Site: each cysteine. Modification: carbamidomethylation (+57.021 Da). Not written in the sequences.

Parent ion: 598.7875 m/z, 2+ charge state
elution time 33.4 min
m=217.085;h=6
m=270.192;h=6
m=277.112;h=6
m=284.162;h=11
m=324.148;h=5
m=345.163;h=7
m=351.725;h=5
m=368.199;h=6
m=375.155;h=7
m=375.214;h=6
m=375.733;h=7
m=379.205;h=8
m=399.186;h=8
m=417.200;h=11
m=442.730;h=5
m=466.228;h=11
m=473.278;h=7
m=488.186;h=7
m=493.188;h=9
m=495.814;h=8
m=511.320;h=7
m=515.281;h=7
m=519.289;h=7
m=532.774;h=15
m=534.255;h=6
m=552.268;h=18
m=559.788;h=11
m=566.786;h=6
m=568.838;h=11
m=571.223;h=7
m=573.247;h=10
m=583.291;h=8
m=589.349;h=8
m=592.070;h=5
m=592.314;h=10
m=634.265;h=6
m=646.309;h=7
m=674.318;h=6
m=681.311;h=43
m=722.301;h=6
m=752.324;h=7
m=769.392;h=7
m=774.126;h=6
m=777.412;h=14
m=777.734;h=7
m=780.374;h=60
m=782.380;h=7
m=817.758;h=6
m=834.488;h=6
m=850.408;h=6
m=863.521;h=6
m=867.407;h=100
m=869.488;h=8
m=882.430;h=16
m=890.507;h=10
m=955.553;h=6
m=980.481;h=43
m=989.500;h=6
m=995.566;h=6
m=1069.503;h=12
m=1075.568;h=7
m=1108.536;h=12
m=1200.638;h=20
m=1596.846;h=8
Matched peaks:
552.268,y_4
681.311,y_5
780.374,y_6
867.407,y_7
980.481,y_8
217.085,b_2
417.200,b_4
534.255,y_4-H2O
399.186,b_4-H2O
Possible peptides:
1. DTLSVEEFEK, probability 99%
Chemical formula: C52H81N11O21
Calculated monoisotopic mass: 1195.5608 Da
Precursor mass error: -0.3 ppm
Intensity explained: 40%
From protein: Uncharacterized protein (Fjoh_0504, A5FMM2)
Observed mass: 1195.560 Da
Residues the ladder does not order: D1-T2, E7-K10

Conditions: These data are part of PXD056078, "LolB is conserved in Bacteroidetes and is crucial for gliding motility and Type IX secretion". Taxon: Flavobacterium johnsoniae. The peptides result from digestion with trypsin. These spectra were measured on timsTOF Pro.